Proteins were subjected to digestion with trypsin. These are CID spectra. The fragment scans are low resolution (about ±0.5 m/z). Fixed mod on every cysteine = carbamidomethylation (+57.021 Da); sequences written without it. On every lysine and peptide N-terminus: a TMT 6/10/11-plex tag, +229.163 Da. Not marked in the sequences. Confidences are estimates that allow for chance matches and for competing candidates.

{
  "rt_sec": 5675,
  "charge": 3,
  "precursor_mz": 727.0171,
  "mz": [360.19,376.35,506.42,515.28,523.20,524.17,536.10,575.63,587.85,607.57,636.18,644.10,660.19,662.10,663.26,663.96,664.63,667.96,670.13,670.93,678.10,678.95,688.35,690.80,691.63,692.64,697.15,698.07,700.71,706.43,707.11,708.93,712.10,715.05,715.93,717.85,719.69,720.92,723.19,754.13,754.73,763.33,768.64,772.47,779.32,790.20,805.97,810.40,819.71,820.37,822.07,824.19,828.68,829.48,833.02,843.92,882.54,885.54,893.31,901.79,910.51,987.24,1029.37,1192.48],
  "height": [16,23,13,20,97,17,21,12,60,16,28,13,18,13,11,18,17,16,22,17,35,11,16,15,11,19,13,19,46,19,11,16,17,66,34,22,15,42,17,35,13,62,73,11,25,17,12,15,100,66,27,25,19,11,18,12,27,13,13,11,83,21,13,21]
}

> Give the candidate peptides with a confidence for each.
* YLCDFTYYTSLYQGR | firm

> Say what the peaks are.
| m/z | ion |
|---|---|
| 819.71 | b11-H2O++ |
| 523.20 | y4+ |
| 910.51 | b12++ |
| 763.33 | b10-H2O++ or b4-H2O+ |
| 587.85 | b7-H2O++ |
| 720.92 | precursor-H2O+++ |
| 678.10 | b8++ |
| 636.18 | y5+ |
| 824.19 | y7+ |
| 1192.48 | b7+ |
| 987.24 | y8+ |
| 524.17 | y4+ isotope |
| 723.19 | y6+ |
| 360.19 | y3+ |
| 1029.37 | b6+ |
| 575.63 | y9++ |
| 772.47 | b10++ |

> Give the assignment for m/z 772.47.
m/z 772.47 is labelled b10++, which refers to the first 10 residues (YLCDFTYYTS), charge 2+.

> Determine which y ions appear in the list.
y3, y4, y5, y6, y7, y8 and y9.

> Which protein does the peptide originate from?
Pyroglutamyl-peptidase 1 (Pgpep1, Q9ESW8), residues 147 to 161.

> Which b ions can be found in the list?
b6, b7, b8, b10 and b12.